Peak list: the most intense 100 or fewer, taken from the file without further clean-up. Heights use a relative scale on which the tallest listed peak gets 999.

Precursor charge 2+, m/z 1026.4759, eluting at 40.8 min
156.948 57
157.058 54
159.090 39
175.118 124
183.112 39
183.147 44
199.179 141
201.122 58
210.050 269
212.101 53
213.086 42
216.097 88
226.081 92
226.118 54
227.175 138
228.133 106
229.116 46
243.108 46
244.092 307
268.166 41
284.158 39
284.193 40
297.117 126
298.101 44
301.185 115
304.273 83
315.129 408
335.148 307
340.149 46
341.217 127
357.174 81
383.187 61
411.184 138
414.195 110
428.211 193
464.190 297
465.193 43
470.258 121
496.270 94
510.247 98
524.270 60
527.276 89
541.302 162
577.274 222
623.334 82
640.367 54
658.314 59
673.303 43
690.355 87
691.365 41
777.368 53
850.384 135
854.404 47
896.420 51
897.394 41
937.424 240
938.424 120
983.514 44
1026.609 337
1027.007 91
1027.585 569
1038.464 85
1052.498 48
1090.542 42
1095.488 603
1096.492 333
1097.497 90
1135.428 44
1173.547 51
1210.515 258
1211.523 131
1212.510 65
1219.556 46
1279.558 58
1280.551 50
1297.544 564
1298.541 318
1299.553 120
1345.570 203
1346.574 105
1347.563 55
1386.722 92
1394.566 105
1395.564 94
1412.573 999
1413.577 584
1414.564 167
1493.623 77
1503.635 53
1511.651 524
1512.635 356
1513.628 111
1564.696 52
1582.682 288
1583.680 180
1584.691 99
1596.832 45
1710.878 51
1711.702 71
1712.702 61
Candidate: LLNEAVDSN(+0.98)GTSC(+57.02)LLEC(+57.02)R
ID confidence: 99%
Modifications: deamidation on N9, carbamidomethylation on C13 and carbamidomethylation on C17
Monoisotopic mass: 2050.9300 Da
Precursor error: +3.6 ppm
Matched intensity: 66%
Protein match: Ubiquitin interaction motif family protein (TGGT1_223960, A0A125YXU7)
Species: Toxoplasma gondii
Residues whose order the peaks leave open: none
Ions assigned: y1 (175.118), y2 (335.148), y3 (464.190), y4 (577.274), y5 (690.355), y6 (850.384), y7 (937.424), y8 (1038.464), y9 (1095.488), y10 (1210.515), y11 (1297.544), y12 (1412.573), y13 (1511.651), y14 (1582.682), b2 (227.175), b3 (341.217), b4 (470.258), b5 (541.302), b6 (640.367), y12-H2O (1394.566), y13-H2O (1493.623), b5-NH3 (524.270), b6-NH3 (623.334), a2 (199.179), int. NE-CO (216.097), int. NE-H2O (226.081), int. LN (228.133), int. NE (244.092), int. NEA-H2O (297.117), int. NEA (315.129), int. LNE (357.174), int. NEAV (414.195), int. LNEA (428.211), y3 13C (465.193), y5 13C (691.365), y7 13C (938.424), y9 13C (1096.492), y9 13C2 (1097.497), y10 13C (1211.523), y11 13C (1298.541), y11 13C2 (1299.553), y12-H2O 13C (1395.564), y12 13C (1413.577), y14 13C (1583.680), y14 13C2 (1584.691)

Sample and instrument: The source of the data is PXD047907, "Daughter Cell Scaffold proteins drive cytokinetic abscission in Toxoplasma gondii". The sample was taken from Toxoplasma gondii GT1. Conditions of this sample: material: tachyzoites. Cleaved with trypsin. Spectra were acquired on Q Exactive.